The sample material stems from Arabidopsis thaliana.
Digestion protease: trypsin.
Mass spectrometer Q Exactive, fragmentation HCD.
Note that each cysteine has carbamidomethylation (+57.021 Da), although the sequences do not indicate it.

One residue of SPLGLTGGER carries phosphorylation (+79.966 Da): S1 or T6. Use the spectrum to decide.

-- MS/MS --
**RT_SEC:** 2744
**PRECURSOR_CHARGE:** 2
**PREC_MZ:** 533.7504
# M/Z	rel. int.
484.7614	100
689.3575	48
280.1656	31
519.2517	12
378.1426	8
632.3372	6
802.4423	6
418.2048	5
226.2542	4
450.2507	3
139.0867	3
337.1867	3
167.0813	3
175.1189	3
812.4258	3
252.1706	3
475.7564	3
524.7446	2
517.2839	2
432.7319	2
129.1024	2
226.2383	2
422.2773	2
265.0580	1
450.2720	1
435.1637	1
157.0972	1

b3 at 378.1426, y5 at 519.2517 and y7 at 689.3575: consistent with S1, not with T6. Answer: S1 (S[Phospho]PLGLTGGER).

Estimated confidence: 99%
Assignments:
- 167.08: b2-H3PO4
- 175.12: y1
- 265.06: b2
- 280.17: b3-H3PO4
- 337.19: b4-H3PO4
- 378.14: b3
- 418.20: y4
- 435.16: b4
- 450.25: y9++
- 450.27: b5-H3PO4
- 484.76: precursor-H3PO4++
- 519.25: y5
- 524.74: precursor-H2O++
- 632.34: y6
- 689.36: y7
- 802.44: y8